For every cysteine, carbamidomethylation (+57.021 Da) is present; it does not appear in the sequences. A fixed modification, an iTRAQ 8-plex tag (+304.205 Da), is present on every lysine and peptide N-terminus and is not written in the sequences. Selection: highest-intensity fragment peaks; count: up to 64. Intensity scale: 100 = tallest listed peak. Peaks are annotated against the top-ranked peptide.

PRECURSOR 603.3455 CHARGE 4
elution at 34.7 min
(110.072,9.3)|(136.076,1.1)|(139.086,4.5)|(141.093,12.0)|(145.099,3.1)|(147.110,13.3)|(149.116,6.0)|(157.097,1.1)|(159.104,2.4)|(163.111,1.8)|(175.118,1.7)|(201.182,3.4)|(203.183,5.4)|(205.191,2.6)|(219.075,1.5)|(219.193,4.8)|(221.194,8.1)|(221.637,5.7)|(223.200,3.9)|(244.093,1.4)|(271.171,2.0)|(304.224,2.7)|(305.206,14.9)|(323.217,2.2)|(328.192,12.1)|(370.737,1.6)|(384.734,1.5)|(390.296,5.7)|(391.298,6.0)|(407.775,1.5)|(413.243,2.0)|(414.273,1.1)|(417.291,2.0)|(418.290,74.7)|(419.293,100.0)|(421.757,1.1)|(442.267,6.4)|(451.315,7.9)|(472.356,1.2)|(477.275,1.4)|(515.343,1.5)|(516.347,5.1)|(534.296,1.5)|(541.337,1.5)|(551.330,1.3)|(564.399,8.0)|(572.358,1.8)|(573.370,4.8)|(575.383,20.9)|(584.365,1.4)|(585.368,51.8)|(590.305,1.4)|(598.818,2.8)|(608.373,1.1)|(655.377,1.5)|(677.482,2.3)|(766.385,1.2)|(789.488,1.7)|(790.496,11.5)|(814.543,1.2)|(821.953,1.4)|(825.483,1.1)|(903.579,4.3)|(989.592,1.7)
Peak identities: 328.192 [b3 2+], 110.072 [imm(H)], 564.399 [y2], 451.315 [y1], 442.267 [b1], 221.637 [b1 2+], 598.818 [b8 2+], 677.482 [y3], 413.243 [b5 2+], 271.171 [b2 2+], 407.775 [y4 2+], 384.734 [b4 2+], 534.296 [b7 2+], 541.337 [b2], 655.377 [b3], 590.305 [b8-NH3 2+], 477.275 [b6 2+], 821.953 [y12 2+], 551.330 [y7 2+], 814.543 [y4], 825.483 [b5], 414.273 [a1]
Suggested sequence: HVNLGQNEITADHIIK
Confidence: very high
Molecular formula: C92[13C]14H176N30[15N]2O31
Calculated monoisotopic mass: 2409.3590 Da
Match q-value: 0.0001
Taxon: Penaeus vannamei
Neutral mass: 2409.353 Da
Termini: one end was not made by the enzyme
Order not fixed by the main ion series: T10-D12

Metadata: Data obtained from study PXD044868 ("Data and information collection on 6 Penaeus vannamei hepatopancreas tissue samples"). Taxonomy: Penaeus vannamei. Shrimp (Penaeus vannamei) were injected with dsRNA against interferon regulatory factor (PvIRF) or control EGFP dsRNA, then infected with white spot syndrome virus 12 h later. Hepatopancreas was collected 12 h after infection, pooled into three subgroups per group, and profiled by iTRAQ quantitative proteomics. Proteins were digested with trypsin. Acquired on Q Exactive HF.